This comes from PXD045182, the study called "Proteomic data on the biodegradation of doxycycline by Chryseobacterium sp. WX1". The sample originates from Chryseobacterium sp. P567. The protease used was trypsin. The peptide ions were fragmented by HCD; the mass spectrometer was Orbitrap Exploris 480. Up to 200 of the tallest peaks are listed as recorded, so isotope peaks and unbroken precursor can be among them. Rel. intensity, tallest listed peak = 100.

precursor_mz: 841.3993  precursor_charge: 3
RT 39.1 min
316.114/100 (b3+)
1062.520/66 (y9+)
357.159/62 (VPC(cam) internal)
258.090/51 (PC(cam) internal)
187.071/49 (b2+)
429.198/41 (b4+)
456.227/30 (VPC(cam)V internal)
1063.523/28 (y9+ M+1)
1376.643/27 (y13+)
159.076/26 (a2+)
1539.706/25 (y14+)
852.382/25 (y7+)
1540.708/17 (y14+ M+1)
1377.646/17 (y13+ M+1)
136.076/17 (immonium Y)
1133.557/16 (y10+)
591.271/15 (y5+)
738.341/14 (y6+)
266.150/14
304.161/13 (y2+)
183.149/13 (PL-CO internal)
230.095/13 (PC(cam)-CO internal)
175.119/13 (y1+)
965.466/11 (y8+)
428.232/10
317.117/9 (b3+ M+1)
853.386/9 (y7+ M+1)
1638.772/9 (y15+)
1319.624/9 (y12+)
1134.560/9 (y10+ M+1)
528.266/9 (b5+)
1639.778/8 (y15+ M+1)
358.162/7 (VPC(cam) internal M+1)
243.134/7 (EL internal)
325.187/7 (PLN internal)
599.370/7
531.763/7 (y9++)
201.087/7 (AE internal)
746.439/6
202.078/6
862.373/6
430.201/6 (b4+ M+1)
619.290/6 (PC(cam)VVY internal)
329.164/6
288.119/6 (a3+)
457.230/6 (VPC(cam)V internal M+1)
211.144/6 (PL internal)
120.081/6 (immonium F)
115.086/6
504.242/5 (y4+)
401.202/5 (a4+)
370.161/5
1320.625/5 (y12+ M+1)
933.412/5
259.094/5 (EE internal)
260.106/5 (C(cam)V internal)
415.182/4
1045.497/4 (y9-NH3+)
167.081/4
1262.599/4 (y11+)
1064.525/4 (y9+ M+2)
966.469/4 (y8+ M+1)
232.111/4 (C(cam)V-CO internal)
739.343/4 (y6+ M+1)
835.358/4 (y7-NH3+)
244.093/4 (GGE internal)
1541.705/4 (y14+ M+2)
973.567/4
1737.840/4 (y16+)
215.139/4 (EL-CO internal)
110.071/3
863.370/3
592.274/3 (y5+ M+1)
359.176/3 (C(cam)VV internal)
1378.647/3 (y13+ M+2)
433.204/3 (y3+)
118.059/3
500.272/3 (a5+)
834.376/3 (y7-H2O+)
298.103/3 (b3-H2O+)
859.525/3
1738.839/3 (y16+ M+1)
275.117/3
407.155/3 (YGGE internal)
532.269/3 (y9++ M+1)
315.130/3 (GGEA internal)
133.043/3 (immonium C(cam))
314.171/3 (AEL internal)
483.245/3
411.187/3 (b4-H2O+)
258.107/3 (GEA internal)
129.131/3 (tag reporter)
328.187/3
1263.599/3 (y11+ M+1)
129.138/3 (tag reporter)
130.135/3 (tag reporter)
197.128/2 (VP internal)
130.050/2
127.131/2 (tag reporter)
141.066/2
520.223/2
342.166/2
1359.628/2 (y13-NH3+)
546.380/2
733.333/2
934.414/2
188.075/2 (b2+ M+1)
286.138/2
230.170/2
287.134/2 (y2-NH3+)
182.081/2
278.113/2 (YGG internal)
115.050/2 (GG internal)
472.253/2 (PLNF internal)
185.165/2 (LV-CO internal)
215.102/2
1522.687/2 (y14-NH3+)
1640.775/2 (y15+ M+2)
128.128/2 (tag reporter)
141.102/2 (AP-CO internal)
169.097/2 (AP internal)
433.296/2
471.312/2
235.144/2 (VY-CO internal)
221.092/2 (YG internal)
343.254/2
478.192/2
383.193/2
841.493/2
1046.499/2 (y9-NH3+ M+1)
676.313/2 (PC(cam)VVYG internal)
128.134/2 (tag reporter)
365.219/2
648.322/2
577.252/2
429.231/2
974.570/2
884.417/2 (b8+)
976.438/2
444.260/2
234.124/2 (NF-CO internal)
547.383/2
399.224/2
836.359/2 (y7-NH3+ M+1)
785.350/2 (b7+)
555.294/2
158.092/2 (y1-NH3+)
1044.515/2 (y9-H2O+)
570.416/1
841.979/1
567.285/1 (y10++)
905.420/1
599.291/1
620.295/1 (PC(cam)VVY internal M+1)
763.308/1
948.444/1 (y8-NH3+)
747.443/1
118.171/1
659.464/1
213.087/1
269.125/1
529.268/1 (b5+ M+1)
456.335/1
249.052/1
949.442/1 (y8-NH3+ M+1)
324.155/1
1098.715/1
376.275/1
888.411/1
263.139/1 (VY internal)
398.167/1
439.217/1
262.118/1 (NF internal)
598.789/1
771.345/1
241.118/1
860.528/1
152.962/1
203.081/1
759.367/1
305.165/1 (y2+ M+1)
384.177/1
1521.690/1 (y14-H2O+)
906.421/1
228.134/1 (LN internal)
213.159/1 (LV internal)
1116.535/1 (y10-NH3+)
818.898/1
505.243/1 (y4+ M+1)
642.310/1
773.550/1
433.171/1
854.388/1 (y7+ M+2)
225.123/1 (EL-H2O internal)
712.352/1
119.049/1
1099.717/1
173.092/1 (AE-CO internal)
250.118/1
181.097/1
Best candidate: DAELVPC(cam)VVYGGEAPLNFSAEER [firm]
Modified residues: carbamidomethylation on C7
Monoisotopic mass: 2521.1795 Da
Precursor error: -1.4 ppm
Share of listed intensity explained: 83%
Order taken from the database: D1-A2, P6-C7